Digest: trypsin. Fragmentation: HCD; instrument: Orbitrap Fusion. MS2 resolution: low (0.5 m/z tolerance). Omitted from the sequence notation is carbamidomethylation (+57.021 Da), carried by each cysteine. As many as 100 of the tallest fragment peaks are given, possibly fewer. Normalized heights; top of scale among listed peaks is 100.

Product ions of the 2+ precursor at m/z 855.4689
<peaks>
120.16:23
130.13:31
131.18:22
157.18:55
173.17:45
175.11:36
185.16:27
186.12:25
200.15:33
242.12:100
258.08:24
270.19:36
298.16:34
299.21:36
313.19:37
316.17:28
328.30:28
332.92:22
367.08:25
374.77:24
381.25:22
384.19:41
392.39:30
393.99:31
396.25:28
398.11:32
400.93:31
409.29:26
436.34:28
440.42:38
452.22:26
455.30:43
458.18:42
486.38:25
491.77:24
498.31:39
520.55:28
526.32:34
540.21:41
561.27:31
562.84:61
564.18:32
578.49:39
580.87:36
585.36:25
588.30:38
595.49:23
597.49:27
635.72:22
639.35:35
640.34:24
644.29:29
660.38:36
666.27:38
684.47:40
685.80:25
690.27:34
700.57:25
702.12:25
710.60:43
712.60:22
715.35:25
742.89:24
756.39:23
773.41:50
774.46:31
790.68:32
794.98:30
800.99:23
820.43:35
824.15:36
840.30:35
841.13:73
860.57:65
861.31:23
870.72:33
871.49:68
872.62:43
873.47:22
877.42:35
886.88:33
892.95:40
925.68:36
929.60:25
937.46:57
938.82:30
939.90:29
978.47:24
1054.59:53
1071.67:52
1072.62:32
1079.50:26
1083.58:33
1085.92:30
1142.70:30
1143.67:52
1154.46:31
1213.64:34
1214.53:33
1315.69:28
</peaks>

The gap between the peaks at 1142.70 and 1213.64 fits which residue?
A difference of 70.94 is observed; it matches alanine (A), residue mass 71.04.

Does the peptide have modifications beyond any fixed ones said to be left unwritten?
None.

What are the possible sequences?
1. AILQAAAAQVNADVQAR (confidence 0.99)

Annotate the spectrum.
m/z 937.46: b10
m/z 157.18: a2 or y1-H2O
m/z 1071.67: y10
m/z 773.41: y7
m/z 455.30: y4-H2O
m/z 710.60: b8
m/z 588.30: y5
m/z 175.11: y1
m/z 270.19: a3
m/z 639.35: b7
m/z 1213.64: y12
m/z 298.16: b3
m/z 1072.62: y10+i
m/z 774.46: y7+i
m/z 1142.70: y11
m/z 185.16: b2
m/z 409.29: b4-NH3
m/z 756.39: y7-NH3